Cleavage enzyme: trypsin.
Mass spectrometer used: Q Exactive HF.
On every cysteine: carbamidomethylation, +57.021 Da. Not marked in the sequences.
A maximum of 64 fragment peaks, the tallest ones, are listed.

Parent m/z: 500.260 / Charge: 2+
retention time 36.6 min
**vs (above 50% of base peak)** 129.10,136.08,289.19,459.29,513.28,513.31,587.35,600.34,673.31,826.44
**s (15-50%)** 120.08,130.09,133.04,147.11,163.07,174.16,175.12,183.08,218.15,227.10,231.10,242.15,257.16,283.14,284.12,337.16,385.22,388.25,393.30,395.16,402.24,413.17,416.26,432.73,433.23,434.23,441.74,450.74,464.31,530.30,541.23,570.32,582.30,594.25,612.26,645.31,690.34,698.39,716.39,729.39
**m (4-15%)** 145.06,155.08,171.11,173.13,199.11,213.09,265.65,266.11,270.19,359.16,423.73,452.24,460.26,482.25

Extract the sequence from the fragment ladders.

Precursor m/z 500.260, charge 2+, neutral mass 998.505 Da.

Starting from water plus a proton (19.018), the y series reads from the C-terminus:
y1 147.11: +128.09 = K
y2 218.15: +71.04 = A
y3 289.19: +71.04 = A
y4 388.25: +99.06 = V
y5 459.29: +71.04 = A
y6 587.35: +128.06 = Q
y7 716.39: +129.04 = E
From the end of the y ladder to the whole peptide (MH+): 283.12 = a gap that fits P + W (order open)

Start at 1.007 (a proton) and follow the b series from the N-terminus:
b? 183.08: +182.07 = residues not identified by this step
b? 284.12: +101.04 = T
b? 413.17: +129.05 = E
b? 541.23: +128.06 = Q
b? 612.26: +71.03 = A

Reading, N- to C-terminus: [182.07]TEQAVAAK (unresolved stretches are given as masses).

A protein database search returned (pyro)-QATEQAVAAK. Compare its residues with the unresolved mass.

(pyro)-QA weighs 182.069, for the gap of 182.07.
The whole peptide comes to 998.503 Da, against 998.505 measured.

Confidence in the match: very high
Peak identities: 147.11 y1, 218.15 y2, 289.19 y3, 388.25 y4, 459.29 y5, 587.35 y6, 716.39 y7, 183.08 b2, 284.12 b3, 413.17 b4, 541.23 b5, 612.26 b6, 129.10 y1-H2O, 130.09 y1-NH3, 570.32 y6-NH3, 698.39 y7-H2O, 266.11 b3-H2O, 395.16 b4-H2O, 594.25 b6-H2O, 155.08 a2, 242.15 int(AVA), 359.16 int(TEQ)